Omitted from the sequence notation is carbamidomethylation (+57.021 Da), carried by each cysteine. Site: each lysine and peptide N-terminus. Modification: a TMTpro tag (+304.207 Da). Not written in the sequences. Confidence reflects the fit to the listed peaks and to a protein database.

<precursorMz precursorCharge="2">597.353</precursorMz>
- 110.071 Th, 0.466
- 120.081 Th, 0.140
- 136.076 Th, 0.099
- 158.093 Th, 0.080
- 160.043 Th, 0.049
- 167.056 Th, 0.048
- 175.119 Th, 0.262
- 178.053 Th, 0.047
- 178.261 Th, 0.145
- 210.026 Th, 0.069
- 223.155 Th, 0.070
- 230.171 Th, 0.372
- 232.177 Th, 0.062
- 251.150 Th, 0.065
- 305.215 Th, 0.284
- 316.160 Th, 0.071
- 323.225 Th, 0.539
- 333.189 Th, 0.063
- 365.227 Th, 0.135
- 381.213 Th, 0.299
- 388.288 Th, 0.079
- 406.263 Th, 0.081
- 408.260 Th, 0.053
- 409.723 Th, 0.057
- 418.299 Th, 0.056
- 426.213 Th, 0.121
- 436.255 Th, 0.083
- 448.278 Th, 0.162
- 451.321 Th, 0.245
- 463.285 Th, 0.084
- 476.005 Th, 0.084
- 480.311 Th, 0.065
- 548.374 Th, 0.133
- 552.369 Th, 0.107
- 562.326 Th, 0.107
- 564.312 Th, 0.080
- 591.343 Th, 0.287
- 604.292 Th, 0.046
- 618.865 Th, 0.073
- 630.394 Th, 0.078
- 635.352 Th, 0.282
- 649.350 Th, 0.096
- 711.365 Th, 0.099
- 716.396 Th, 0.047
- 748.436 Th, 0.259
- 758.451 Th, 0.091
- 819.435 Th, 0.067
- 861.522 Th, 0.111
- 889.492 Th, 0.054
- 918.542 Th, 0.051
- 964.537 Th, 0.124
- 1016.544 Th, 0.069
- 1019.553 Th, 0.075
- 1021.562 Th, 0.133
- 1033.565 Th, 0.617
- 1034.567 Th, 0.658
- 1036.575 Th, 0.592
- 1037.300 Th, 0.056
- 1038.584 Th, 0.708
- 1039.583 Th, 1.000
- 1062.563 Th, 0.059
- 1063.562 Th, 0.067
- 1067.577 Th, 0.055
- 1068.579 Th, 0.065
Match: MQALLGTR - 90%
Theoretical neutral mass: 1192.6923 Da
Explained intensity: 17%
Bonds covered: 7 of 7
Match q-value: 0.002
Order not shown by the fragments: none
Annotation:
158.093 → y1-NH3
175.119 → y1
305.215 → whole tag
316.160 → y3-NH3
333.189 → y3
408.260 → a1
436.255 → b1
564.312 → b2
630.394 → y6
635.352 → b3
748.436 → b4
758.451 → y7
861.522 → b5
918.542 → b6

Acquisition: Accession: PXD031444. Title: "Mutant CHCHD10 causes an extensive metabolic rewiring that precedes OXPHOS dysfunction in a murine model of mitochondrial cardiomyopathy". The analysed material came from Mus musculus. Sample conditions: material: heart. Enzyme: trypsin. Fragmentation: HCD; instrument: Orbitrap Fusion Lumos.